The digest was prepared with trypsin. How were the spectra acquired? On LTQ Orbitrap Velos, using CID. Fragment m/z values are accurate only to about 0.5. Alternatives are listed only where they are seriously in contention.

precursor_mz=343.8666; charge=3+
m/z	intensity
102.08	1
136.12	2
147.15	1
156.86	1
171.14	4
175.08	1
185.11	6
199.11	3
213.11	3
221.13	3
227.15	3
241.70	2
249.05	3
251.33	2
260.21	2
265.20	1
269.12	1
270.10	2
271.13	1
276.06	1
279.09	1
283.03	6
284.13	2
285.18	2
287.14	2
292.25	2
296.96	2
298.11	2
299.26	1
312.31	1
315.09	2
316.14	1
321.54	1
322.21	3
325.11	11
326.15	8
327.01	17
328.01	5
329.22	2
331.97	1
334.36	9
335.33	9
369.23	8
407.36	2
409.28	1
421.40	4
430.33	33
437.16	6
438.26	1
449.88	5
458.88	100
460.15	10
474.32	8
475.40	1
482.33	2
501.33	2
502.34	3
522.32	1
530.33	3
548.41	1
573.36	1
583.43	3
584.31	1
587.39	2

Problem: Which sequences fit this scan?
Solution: IGYLTLGHR
P(correct): 0.99
Lower-ranked matches: nothing close

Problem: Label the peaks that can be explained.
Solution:
- b(2), 171.14
- y(4)++, 241.70
- b(3), 334.36
- y(3), 369.23
- y(7)++, 430.33
- y(8)++, 458.88
- y(4), 482.33
- b(5)-H2O, 530.33
- y(5), 583.43
- y(5) isotope, 584.31

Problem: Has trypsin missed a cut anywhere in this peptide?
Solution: No missed sites.